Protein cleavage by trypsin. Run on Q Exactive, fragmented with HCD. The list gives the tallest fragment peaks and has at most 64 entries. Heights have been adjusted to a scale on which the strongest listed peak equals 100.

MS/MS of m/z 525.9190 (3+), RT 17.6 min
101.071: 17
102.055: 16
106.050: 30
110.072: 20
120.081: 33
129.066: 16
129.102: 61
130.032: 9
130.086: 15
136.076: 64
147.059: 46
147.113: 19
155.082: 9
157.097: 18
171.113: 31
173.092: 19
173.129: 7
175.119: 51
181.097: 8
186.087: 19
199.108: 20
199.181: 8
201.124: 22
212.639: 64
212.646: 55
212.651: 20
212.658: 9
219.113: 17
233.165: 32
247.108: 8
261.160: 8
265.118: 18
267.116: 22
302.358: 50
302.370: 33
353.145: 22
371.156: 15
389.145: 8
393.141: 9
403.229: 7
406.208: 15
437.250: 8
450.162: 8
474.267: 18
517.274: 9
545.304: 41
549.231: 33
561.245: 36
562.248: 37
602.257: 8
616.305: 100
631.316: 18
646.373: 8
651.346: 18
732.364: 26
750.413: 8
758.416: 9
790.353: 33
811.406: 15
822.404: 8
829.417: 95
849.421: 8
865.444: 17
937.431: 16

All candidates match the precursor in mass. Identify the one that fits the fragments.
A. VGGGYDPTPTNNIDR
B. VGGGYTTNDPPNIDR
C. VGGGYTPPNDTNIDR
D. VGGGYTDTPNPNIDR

Answer: A

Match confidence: high
Assignments:
- a2+, 129.10
- imm(Y), 136.08
- b2+, 157.10
- y1+, 175.12
- GGYD internal, 393.14
- y3+, 403.23
- y7-H2O++, 406.21
- y4+, 517.27
- b6+, 549.23
- y5+, 631.32
- y6+, 732.36
- y7-H2O+, 811.41
- y7+, 829.42